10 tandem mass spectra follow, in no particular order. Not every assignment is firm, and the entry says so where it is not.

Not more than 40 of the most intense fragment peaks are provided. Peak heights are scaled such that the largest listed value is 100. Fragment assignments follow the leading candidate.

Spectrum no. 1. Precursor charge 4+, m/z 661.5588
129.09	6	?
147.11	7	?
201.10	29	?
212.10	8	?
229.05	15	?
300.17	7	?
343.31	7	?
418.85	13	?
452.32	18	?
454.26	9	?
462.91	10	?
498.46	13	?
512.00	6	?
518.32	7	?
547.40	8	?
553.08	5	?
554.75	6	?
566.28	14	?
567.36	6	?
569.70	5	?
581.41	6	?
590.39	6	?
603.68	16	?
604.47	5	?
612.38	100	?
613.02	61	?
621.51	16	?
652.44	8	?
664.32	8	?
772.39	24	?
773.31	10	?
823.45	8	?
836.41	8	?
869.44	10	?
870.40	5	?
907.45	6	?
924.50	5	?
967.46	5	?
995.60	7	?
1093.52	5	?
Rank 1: unidentified

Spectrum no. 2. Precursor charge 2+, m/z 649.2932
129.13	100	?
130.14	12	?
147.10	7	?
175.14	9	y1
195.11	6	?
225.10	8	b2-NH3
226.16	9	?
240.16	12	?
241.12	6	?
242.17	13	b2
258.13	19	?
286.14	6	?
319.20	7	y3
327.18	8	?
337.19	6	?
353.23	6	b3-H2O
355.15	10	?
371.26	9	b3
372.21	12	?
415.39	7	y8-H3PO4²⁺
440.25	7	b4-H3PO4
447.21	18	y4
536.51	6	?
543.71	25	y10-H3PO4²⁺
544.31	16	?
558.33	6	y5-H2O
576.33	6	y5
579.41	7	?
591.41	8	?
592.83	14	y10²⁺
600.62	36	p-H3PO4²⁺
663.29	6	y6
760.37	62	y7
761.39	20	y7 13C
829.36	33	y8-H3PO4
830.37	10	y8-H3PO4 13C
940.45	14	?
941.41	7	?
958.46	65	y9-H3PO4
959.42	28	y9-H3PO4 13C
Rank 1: IKES[Phospho]PSEQGSR, very strong, 99%
Theoretical neutral mass: 1296.5711 Da; Protein: Calmin (Clmn, Q8C5W0); Species: Mus musculus

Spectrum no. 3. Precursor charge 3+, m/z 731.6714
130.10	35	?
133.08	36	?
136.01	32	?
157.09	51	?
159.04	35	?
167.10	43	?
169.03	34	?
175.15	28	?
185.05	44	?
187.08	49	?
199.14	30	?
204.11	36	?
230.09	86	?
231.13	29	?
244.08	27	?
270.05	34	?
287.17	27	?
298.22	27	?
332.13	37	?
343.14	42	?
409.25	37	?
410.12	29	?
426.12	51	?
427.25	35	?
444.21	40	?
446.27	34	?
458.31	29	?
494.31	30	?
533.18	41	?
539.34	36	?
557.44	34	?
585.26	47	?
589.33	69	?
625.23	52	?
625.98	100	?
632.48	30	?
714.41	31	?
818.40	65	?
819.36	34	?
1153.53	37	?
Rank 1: no peptide assigned

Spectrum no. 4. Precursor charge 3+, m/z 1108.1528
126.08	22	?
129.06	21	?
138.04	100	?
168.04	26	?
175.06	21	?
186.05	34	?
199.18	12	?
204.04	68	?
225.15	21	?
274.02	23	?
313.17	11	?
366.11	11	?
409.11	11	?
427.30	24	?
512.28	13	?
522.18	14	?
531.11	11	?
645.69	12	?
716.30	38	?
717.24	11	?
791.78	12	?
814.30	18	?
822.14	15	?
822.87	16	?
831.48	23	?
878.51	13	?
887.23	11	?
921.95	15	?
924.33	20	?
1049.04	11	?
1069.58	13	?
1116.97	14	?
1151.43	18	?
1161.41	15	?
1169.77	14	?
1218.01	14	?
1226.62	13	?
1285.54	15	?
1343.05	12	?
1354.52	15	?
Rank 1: none found

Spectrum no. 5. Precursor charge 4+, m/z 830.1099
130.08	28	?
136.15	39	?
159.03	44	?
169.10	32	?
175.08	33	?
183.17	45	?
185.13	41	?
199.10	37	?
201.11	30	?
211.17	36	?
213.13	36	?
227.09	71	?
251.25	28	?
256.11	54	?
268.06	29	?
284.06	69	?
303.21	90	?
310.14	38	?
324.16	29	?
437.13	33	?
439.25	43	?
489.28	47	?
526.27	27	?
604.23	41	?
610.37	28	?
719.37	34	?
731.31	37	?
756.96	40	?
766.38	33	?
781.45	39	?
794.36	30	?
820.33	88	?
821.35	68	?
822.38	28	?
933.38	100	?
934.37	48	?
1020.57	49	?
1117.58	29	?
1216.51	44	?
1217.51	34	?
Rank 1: not identified

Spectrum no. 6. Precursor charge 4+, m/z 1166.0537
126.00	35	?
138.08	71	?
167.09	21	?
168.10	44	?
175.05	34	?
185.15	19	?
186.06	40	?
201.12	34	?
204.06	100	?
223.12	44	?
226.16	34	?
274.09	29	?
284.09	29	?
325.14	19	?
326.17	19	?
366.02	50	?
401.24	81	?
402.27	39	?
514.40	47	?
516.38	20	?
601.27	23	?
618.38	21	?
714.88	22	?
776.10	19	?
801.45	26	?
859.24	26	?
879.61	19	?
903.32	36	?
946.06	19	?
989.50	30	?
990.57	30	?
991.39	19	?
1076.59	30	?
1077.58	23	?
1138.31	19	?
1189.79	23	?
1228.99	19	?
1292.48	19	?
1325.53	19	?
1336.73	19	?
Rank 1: no confident match

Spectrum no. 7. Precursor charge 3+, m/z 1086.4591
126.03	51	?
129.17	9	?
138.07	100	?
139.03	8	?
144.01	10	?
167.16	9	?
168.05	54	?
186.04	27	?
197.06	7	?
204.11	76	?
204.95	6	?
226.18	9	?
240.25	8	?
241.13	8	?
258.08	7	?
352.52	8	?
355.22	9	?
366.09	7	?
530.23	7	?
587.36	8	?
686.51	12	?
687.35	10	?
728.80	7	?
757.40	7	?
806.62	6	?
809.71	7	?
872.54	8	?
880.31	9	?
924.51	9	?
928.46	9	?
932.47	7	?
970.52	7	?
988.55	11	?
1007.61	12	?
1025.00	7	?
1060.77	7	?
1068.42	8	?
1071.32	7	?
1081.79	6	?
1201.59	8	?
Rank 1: not identified

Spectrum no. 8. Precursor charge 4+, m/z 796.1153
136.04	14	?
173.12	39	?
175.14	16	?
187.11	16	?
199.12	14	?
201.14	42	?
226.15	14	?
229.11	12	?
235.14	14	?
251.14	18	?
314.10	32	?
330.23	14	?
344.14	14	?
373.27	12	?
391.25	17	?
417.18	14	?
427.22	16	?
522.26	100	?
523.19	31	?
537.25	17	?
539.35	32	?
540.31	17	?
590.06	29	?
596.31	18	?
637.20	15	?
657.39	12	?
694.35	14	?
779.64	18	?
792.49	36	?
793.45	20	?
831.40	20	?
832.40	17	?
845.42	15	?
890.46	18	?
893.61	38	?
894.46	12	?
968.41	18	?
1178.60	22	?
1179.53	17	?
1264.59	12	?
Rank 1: unassigned

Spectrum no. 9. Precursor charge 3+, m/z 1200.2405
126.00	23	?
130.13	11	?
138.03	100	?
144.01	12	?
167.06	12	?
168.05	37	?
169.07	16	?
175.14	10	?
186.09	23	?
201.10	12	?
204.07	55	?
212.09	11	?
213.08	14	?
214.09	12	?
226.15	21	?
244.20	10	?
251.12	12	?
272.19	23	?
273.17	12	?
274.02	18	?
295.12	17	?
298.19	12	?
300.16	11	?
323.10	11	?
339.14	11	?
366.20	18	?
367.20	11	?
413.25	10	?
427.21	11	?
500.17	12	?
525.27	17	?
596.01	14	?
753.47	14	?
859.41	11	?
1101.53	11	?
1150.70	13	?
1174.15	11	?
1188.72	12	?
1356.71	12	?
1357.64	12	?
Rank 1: unassigned

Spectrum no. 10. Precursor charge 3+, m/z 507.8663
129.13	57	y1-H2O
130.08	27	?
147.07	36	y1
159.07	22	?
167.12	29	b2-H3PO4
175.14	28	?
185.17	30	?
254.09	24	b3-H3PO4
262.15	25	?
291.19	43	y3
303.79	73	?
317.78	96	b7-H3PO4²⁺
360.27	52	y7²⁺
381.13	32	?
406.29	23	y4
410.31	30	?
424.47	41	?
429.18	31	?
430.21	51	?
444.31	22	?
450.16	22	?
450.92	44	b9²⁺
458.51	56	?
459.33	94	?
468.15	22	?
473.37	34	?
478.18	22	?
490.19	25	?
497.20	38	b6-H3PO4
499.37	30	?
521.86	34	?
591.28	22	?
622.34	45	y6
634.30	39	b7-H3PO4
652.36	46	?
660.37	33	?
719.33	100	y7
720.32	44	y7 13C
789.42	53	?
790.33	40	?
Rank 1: S[Phospho]PSGGEHAPSEDSGK, strong, 85% / SPS[Phospho]GGEHAPSEDSGK, very weak, 15%
Theoretical neutral mass: 1520.5780 Da; Protein: Phosphatidylinositol-3-phosphate phosphatase MTMR7 (Mtmr7, Q9Z2C9); Species: Mus musculus

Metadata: The sample material stems from Mus musculus. Tandem mass spectra were obtained on Orbitrap Fusion Lumos. MS2 resolution: low (0.5 m/z tolerance).